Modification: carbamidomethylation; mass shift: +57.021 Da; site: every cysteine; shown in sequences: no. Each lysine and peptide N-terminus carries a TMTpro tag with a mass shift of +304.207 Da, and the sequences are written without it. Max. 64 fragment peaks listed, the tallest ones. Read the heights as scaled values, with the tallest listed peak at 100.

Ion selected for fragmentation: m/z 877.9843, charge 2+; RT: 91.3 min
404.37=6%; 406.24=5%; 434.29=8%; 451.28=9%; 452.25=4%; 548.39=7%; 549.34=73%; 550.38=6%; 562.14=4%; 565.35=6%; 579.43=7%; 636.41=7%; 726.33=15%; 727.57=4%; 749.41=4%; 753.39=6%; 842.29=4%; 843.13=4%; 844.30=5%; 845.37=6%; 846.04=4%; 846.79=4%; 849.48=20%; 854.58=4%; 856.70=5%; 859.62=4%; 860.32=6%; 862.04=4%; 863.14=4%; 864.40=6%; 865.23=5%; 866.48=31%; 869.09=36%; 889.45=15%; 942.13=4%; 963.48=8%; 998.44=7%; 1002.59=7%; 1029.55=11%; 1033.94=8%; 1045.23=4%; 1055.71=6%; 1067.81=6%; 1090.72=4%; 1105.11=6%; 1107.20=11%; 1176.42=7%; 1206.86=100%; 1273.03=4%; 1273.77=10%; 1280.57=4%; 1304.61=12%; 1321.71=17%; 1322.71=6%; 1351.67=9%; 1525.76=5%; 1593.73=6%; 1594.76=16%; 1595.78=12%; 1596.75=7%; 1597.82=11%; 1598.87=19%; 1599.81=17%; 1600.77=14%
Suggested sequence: EN[+0.9840]GFIYFQK (99%)
Modified residues: deamidation on N2; Theoretical neutral mass: 1753.9536 Da; Precursor error: +0.2 ppm; Backbone bonds with an ion: 7 of 8; Neutral mass: 1753.954 Da; Order not shown by the fragments: G3-F4
Explained peaks: 1206.86 is y7; 549.34 is b2; 869.09 is precursor-H2O++; 866.48 is b5; 849.48 is b5-NH3; 1321.71 is y8; 889.45 is y4; 726.33 is y3; 1304.61 is b8; 1029.55 is b6; 451.28 is y1; 434.29 is b1; 579.43 is y2; 1002.59 is y5; 753.39 is b4; 1322.71 is y8 M+1; 550.38 is b2 M+1; 406.24 is a1; 452.25 is y1 M+1

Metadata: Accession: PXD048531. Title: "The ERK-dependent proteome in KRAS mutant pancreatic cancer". Source species: Homo sapiens. Sample details: material: cultured cells; health: pancreatic ductal adenocarcinoma (KRAS mutant); extract: total peptides (global proteome); multiplexed conditions: SCH772984 1 uM vs vehicle (DMSO), 1 h and 24 h; fraction: 8. Proteolysis was carried out with trypsin. The measurements used Orbitrap Fusion Lumos as the mass spectrometer and CID for fragmentation. Fragment m/z values are accurate only to about 0.5.